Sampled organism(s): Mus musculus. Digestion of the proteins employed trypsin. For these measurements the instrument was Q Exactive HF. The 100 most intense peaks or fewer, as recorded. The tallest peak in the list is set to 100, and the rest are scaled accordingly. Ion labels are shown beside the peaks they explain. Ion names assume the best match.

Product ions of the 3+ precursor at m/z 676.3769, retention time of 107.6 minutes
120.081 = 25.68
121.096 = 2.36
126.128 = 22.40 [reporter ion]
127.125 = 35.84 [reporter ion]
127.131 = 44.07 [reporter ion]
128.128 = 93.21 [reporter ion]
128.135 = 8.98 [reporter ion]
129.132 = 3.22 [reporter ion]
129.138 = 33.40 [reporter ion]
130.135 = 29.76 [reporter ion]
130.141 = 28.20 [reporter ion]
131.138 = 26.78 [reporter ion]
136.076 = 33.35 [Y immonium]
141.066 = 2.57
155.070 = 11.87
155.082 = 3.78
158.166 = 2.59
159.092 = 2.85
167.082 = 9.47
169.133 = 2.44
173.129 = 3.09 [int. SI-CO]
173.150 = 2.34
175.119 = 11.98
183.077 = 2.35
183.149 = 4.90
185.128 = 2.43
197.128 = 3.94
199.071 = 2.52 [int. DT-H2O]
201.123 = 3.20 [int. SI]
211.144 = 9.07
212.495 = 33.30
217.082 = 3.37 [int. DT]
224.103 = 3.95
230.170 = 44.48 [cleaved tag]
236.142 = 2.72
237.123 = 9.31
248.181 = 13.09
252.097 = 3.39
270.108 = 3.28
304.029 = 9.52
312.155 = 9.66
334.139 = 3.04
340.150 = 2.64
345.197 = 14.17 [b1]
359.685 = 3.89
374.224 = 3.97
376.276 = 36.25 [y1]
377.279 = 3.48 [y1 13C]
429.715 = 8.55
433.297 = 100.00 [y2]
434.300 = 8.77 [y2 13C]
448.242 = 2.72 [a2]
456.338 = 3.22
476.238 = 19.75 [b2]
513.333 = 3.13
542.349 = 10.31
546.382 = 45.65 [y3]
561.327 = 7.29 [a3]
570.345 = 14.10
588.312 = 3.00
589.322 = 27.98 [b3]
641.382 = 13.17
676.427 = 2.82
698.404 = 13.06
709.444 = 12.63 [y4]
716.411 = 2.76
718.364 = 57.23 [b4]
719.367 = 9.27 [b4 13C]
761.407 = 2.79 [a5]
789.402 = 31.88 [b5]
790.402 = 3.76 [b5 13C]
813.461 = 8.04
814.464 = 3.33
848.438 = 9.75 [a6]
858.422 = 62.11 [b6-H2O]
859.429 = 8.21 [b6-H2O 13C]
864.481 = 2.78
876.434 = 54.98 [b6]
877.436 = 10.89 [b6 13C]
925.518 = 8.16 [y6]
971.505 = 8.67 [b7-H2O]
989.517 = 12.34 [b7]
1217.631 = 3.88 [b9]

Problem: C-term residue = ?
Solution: That is lysine (K).

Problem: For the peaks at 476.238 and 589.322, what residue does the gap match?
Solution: The gap amounts to 113.084; the matching residue is leucine or isoleucine (L/I) at residue mass 113.084.

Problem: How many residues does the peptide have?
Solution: The peptide is 14 residues long.

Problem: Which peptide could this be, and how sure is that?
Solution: [TMT6plex]-DMLEASILDTYLGK[TMT6plex]
Probability: 99%
Runners-up: none